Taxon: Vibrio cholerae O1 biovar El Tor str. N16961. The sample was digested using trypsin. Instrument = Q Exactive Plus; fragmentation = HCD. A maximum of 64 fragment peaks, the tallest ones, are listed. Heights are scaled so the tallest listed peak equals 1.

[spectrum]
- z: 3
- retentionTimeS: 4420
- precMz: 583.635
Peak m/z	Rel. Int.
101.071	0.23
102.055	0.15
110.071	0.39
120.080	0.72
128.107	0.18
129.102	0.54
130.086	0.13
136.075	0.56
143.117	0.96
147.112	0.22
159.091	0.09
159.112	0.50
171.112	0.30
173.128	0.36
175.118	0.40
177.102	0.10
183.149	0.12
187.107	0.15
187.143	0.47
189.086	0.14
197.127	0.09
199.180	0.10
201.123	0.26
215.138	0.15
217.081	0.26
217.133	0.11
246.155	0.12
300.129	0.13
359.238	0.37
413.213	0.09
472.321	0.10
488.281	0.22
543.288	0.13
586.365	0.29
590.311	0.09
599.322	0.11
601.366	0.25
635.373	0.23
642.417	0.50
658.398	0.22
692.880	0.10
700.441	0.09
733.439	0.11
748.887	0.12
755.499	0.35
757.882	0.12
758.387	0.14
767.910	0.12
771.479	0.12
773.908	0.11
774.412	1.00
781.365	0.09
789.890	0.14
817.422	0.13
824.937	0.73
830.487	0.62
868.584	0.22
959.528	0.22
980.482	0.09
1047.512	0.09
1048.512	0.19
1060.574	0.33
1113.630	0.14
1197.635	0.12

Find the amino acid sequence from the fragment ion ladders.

The precursor appears at m/z 583.635 with charge 3+; its neutral mass is 1747.883 Da.

Here is the y series, read from the C-terminus and starting from water plus a proton (19.018):
y1 175.118: +156.100 = R
y2 246.155: +71.037 = A
y3 359.238: +113.083 = L/I
y4 472.321: +113.083 = L/I
y5 586.365: +114.044 = N
y6 733.439: +147.074 = F
y7 830.487: +97.048 = P
y8 959.528: +129.041 = E
y9 1060.574: +101.046 = T
y10 1197.635: +137.061 = H
Whole peptide (MH+) minus the last y ion: 551.26 = a stretch that the mass alone does not identify

These steps get as far as [551.26 Da]HTEPFNLLAR, leaving the gaps open. Any L could be I.

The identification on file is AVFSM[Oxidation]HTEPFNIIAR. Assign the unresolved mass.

AVFSM[Oxidation] weighs 551.241, for the gap of 551.26.
Whole peptide: calculated 1747.872 Da, measured 1747.883.

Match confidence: 0.90
Matched peaks: 143.117 a_2, 120.080 immonium F, 830.487 y_7, 175.118 y_1, 110.071 immonium H, 359.238 y_3, 1060.574 y_9, 171.112 b_2, 586.365 y_5, 488.281 int(FNII), 959.528 y_8, 102.055 immonium E, 789.890 y_13++, 1197.635 y_10, 246.155 y_2, 733.439 y_6, 599.322 y_10++, 472.321 y_4, 590.311 y_10-H2O++